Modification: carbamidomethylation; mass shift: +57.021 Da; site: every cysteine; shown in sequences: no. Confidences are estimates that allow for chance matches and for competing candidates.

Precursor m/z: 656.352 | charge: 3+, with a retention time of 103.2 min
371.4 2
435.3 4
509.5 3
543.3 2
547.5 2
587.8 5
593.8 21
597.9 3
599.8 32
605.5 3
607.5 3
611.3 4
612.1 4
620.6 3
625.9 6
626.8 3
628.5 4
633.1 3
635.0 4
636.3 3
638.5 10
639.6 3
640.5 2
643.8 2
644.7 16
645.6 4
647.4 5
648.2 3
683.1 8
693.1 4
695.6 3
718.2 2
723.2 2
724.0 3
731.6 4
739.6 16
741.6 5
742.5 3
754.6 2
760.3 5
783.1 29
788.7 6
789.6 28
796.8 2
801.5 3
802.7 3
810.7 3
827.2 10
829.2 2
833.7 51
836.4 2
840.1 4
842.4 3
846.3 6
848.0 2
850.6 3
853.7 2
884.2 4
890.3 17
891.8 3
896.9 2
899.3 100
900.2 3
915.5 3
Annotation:
- 644.7: y5
- 741.6: y6
- 683.1: y11++
- 739.6: y12++
- 783.1: y13++
- 833.7: y14++
- 899.3: y15++
- 599.8: y15+++
- 788.7: b8
- 890.3: y15-H2O++
- 645.6: y5 isotope
- 742.5: y6 isotope
Candidate: AVMTSLNAYFKPEILNR (99%)
Molecular formula: C89H143N23O25S; Theoretical neutral mass: 1966.0346 Da; Share of listed intensity explained: 56%; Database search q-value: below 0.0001; Protein: Chaperone protein ClpB (clpB, A0A0H3KFD1); Position in protein: 746-762; Species: Staphylococcus aureus; Stretches of unproven order: A1-V2, N7-A8, Y9-K11, E13-R17

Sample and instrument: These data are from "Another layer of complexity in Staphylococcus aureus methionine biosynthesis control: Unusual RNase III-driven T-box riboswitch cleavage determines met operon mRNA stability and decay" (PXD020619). The sample material stems from Staphylococcus aureus subsp. aureus str. Newman. Digestion was done with trypsin. Fragmentation type: CID. Low-resolution MS/MS; allow 0.5 m/z on fragment masses.